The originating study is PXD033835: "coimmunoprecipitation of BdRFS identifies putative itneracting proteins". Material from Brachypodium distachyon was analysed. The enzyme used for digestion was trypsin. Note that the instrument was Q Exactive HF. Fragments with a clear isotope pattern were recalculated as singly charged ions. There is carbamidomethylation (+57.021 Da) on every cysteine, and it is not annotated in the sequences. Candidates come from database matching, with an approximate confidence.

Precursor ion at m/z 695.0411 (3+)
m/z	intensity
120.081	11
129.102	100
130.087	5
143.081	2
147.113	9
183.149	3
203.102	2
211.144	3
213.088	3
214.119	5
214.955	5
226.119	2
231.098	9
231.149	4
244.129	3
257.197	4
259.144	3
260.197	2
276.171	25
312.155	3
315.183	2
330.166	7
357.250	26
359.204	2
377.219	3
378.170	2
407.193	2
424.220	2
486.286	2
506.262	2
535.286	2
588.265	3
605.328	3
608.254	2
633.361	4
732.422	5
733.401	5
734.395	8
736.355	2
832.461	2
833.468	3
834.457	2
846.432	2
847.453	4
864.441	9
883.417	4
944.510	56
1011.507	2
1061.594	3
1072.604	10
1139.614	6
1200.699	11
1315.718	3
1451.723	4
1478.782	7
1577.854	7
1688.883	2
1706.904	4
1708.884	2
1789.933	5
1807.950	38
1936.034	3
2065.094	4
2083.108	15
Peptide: FKTEVYDKKPDVFEPLK, 0.99
PTMs: none
Chemical formula: C99H151N21O28
Calculated monoisotopic mass: 2082.1037 Da
Bond coverage: 16 of 16
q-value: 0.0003
Fragment ions: 120.081 [imm F] | 129.102 [y1-H2O] | 130.087 [y1-NH3] | 147.113 [y1] | 183.149 [int. PL-CO] | 203.102 [int. TE-CO] | 211.144 [int. PL] | 213.088 [int. PD] | 231.098 [int. TE] | 244.129 [int. DK] | 257.197 [int. KK] | 259.144 [b2-NH3] | 260.197 [y2] | 276.171 [b2] | 312.155 [int. PDV] | 330.166 [int. TEV] | 357.250 [y3] | 359.204 [b3-H2O] | 377.219 [b3] | 407.193 [int. YDK] | 486.286 [y4] | 506.262 [b4] | 535.286 [int. YDKK] | 588.265 [int. PDVFE] | 605.328 [b5] | 633.361 [y5] | 732.422 [y6] | 847.453 [y7] | 883.417 [b7] | 944.510 [y8] | 1011.507 [b8] | 1072.604 [y9] | 1139.614 [b9] | 1200.699 [y10] | 1315.718 [y11] | 1478.782 [y12] | 1577.854 [y13] | 1688.883 [y14-H2O] | 1706.904 [y14] | 1789.933 [y15-H2O] | 1807.950 [y15] | 1936.034 [y16] | 2083.108 [p]